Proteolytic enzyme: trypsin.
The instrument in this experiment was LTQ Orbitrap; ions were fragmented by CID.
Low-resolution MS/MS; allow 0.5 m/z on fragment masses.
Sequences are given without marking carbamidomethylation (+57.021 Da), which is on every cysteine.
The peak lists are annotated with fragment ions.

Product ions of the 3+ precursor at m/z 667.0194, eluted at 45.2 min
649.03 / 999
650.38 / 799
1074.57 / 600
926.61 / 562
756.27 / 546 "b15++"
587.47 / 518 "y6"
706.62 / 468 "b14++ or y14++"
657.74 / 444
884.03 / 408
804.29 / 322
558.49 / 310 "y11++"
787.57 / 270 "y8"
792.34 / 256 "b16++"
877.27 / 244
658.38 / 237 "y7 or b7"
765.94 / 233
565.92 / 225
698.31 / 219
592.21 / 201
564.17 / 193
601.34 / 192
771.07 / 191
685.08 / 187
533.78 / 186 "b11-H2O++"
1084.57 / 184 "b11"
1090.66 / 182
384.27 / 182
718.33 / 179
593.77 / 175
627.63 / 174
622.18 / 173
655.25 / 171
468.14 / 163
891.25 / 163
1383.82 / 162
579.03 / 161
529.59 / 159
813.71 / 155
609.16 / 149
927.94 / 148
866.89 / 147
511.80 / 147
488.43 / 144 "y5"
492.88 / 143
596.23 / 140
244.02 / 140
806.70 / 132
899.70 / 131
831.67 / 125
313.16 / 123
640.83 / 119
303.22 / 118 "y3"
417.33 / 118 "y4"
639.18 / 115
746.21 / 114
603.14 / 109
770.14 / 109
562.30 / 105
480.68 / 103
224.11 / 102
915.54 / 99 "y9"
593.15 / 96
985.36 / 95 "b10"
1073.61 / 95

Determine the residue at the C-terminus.
Lysine, K.

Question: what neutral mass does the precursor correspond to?
The expression (m/z − 1.00728) × 3 evaluates to 1998.036 Da.

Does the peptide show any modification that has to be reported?
No modification to report.

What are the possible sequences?
AEGEAEAIITVQEAVANGVK (99%)

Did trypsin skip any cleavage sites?
No missed cleavages.

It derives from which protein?
Modulator of FtsH protease HflK (hflK, A0A1F2PEB1, Acetobacterium wieringae), residues 235 to 254 (not unique: other genes encoding it, 1).